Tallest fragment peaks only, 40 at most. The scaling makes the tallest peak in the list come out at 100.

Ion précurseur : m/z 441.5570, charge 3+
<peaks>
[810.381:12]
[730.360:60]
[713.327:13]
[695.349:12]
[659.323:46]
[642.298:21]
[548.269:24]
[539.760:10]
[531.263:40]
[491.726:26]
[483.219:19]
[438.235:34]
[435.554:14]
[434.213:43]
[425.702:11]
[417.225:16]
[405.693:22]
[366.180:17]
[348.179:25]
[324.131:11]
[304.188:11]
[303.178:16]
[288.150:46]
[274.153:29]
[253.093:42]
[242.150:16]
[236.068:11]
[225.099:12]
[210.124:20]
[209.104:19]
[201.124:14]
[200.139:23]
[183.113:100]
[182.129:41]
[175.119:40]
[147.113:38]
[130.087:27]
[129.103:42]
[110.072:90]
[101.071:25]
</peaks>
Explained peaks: 175.119 y_1, 303.178 y_2, 417.225 y_3, 531.263 y_4, 659.323 y_5, 730.360 y_6, 434.213 y_7++, 491.726 y_8++, 548.269 y_9++, 642.298 y_5-NH3, 713.327 y_6-NH3, 425.702 y_7-NH3++, 539.760 y_9-NH3++, 210.124 b_2-H2O, 438.235 b_4-H2O, 288.150 b_5-H2O++, 101.071 a_1, 200.139 a_2, 435.554 precursor-H2O+++, 209.104 HA internal, 225.099 DH-CO internal, 253.093 DH internal, 324.131 DHA internal, 366.180 IDH internal, 110.072 immonium H
Candidate sequences:
* QVIDHAQNNQR 99%
Mods: none
Molecular formula: C53H87N21O19
Mass error: +0.3 ppm
Cleavages seen: 9 of 10
Protein: Proteobacterial sortase system OmpA family protein (CELE_F41B4.3, Q966J4)
Residues: 8-18
Organism: Caenorhabditis elegans
Measured neutral mass: 1321.649 Da

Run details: The study's record names Caenorhabditis elegans and Homo sapiens. Enzymatic digestion was performed using trypsin. For these measurements the instrument was Q Exactive HF and fragmentation was done by HCD.